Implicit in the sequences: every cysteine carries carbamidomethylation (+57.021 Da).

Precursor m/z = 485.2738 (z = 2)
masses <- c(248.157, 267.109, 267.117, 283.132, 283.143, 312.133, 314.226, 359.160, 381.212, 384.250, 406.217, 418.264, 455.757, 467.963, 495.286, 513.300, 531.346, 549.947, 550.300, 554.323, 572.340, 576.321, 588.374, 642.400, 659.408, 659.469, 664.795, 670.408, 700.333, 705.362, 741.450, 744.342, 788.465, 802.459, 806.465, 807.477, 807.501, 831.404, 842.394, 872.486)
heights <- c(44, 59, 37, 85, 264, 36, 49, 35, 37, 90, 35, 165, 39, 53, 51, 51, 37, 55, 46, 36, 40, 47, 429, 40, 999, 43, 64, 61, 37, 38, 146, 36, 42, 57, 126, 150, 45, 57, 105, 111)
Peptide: YFAGIGITK [0.99]
PTMs: none; Chemical formula: C47H72N10O12; Precursor mass error: -0.1 ppm; Intensity explained: 53%; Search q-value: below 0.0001; Species: Flavobacterium johnsoniae; Precursor neutral mass: 968.533 Da
Assigned peaks: 248.157: y(2), 283.143: a(2), 418.264: y(4), 531.346: y(5), 588.374: y(6), 659.408: y(7), 788.465: y(8)-H2O, 806.465: y(8)

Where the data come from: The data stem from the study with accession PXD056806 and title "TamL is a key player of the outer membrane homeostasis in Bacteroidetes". The sample derives from Flavobacterium johnsoniae. Experimental condition: medium: CYE medium. The proteins were cleaved with trypsin. The instrument used was timsTOF Pro.